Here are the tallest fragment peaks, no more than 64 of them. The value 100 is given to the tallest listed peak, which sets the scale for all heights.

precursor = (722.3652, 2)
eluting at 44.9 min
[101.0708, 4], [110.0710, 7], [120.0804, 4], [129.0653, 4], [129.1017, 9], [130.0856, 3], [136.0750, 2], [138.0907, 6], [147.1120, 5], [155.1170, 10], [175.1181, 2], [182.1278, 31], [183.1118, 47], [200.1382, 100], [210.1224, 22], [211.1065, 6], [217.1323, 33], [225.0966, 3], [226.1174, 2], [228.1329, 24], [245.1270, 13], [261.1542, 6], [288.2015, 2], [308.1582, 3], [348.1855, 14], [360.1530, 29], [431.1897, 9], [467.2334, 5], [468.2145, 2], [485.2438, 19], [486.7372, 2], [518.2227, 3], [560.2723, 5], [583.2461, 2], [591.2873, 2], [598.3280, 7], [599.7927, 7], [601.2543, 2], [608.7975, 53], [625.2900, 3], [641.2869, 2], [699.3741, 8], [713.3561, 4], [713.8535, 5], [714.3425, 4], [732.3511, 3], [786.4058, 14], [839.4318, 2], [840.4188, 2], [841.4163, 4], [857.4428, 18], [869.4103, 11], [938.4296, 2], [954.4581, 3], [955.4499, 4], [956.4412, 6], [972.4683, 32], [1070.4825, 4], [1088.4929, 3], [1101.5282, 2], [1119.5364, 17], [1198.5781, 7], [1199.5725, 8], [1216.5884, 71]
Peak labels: y1+ = 147.11; y2+ = 261.15; y3+ = 348.19; y4+ = 485.24; y5+ = 598.33; y6+ = 699.37; y7+ = 786.41; y8+ = 857.44; y9+ = 972.47; y9++ = 486.74; y10+ = 1119.54; y10++ = 560.27; y11+ = 1216.59; y11++ = 608.80; b2+ = 228.13; y1-H2O+ = 129.10; y1-NH3+ = 130.09; y4-H2O+ = 467.23; y4-NH3+ = 468.21; y8-H2O+ = 839.43; y8-NH3+ = 840.42; y9-H2O+ = 954.46; y9-NH3+ = 955.45; y10-H2O+ = 1101.53; y11-H2O+ = 1198.58; y11-NH3+ = 1199.57; y11-H2O++ = 599.79; b2-H2O+ = 210.12; b2-NH3+ = 211.11; b3-NH3+ = 308.16; b6-NH3+ = 641.29; a1+ = 101.07; a2+ = 200.14; prec-H2O++ = 713.36; prec-NH3++ = 713.85; PF-CO internal = 217.13; HS internal = 225.10; PF internal = 245.13; PFD internal = 360.15; PFDA internal = 431.19; PFDAS internal = 518.22; imm(H) = 110.07; imm(F) = 120.08
Peptide call: QVPFDASTLHSNK
P(correct): 0.99
Mods: none
Formula: C63H98N18O21
Monoisotopic mass: 1442.7154 Da
Error: +0.3 ppm
Bond coverage: 11 of 12

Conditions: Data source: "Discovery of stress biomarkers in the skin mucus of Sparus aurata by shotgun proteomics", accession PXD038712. Sample from Sparus aurata. Recorded for this sample: material: skin mucus; treatment: hypoxia. The proteins had been digested by trypsin. The spectra were recorded on Q Exactive.